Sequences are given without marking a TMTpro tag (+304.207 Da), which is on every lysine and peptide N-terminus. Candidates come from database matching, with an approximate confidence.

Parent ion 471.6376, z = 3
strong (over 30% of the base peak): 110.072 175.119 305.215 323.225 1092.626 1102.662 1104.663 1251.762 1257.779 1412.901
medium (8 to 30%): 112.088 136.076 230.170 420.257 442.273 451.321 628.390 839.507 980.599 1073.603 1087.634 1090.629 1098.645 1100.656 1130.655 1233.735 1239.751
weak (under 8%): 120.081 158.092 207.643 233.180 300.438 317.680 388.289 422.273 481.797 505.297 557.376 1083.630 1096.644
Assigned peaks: imm(H) (110.072) | imm(R-NH3) (112.088) | tag ion (305.215) | y5^2 (420.257) | y1 (451.321) | b6^2 (481.797) | b2-NH3 (557.376) | y5 (839.507) | precursor (1412.901)
Hits:
1. LRPGPHK [0.80]
Precursor neutral mass: 1411.891 Da

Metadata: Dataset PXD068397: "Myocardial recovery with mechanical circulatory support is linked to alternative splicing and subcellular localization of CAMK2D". In terms of species, the sample is from Homo sapiens. Heart tissue reduced/alkylated (TCEP, chloroacetamide), SP3 Lys-C/trypsin digestion, TiO2 then Fe-NTA phosphopeptide enrichment, TMTpro labelling, high-pH reversed-phase fractionation into 12 fractions, nanoLC C18 on Q Exactive HF-X, DDA top15 HCD. Proteins were proteolysed with trypsin. The peptides were measured on Q Exactive HF-X. The software merged each recognised isotope cluster into one peak at charge 1.